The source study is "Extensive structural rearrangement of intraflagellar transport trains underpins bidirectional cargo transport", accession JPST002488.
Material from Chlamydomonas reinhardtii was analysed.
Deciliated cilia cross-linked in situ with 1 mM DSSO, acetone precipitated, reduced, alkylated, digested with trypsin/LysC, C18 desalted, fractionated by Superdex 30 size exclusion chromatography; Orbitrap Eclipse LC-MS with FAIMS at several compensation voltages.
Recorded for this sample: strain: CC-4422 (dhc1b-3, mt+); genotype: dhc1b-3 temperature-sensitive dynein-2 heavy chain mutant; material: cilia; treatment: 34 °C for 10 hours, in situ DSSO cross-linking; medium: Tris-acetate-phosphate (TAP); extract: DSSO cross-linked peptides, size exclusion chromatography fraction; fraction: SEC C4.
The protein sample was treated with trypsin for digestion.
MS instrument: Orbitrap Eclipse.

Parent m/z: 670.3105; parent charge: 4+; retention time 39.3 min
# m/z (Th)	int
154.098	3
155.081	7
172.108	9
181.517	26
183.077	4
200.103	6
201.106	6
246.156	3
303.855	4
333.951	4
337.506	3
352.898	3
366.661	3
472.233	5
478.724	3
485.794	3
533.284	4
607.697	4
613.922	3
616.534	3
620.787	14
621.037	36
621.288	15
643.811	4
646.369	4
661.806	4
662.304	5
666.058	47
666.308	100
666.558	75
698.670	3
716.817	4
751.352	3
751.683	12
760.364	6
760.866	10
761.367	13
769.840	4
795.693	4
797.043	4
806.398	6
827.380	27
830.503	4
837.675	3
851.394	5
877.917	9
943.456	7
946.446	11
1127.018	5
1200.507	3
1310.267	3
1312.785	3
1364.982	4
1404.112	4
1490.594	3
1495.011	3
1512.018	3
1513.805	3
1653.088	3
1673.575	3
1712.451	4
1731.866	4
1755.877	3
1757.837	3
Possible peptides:
1. QAPMC(+57.02)TVHSFPHNIDHC(+57.02)LTWAR - high, 90%
Mods: carbamidomethylation on C5 and carbamidomethylation on C17
Molecular formula: C116H172N36O32S3
Monoisotopic mass: 2677.2101 Da
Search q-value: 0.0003
Species: Chlamydomonas reinhardtii
Precursor neutral mass: 2677.213 Da
Order not shown by the fragments: Q1-A2, P3-F10, P11-D15, T19-W20, A21-R22
Assigned peaks: {"a2": 172.11, "b2-17": 183.08, "b2": 200.10, "y2": 246.16, "y7(2+)": 472.23, "y4": 533.28, "y5": 646.37, "prec-17(4+)": 666.06, "prec-17(4+)+i": 666.31, "prec-17(4+)+2i": 666.56, "y12(2+)": 760.36, "y12(2+)+i": 760.87, "y12(2+)+2i": 761.37, "y6": 806.40, "y7": 943.46}